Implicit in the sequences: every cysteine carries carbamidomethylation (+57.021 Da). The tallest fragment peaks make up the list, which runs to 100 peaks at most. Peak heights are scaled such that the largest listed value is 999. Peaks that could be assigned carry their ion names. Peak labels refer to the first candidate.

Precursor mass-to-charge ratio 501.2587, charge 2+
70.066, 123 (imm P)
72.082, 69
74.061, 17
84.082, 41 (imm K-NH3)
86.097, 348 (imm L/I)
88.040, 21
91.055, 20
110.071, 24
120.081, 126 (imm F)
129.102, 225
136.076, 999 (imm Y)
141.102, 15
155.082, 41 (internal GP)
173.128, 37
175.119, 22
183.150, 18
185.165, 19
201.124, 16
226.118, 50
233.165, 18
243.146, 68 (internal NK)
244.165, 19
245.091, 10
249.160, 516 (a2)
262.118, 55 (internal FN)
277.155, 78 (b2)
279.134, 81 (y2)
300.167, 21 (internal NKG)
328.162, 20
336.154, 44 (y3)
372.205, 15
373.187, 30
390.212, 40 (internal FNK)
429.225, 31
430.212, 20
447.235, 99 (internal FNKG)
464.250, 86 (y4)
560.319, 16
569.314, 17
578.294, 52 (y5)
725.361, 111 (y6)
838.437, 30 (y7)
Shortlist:
* YLFNKGPY (firm, 99%)
Modified residues: none
Formula: C50H68N10O12
Monoisotopic mass: 1000.5018 Da
Matched intensity: 80%
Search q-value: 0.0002
Protein match: Aminoacyl-histidine dipeptidase (CCNA_03127, A0A0H3CE08)
Termini: one end was not made by the enzyme

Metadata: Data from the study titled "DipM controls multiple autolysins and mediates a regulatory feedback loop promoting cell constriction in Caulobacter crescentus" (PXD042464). Taxon: Caulobacter vibrioides. Formaldehyde-crosslinked cells grown in M2G with xylose were lysed (French press, Triton X-100), anti-FLAG magnetic bead pull-down, on-bead trypsin digestion, C18 cleanup, LC-MS/MS on Q Exactive Plus. Sample conditions: strain: NA1000 derivative; material: cells; extract: anti-FLAG co-immunoprecipitation after formaldehyde crosslinking. The proteins were cleaved with trypsin. The fragmentation method was HCD, and the measurements were made on Q Exactive Plus.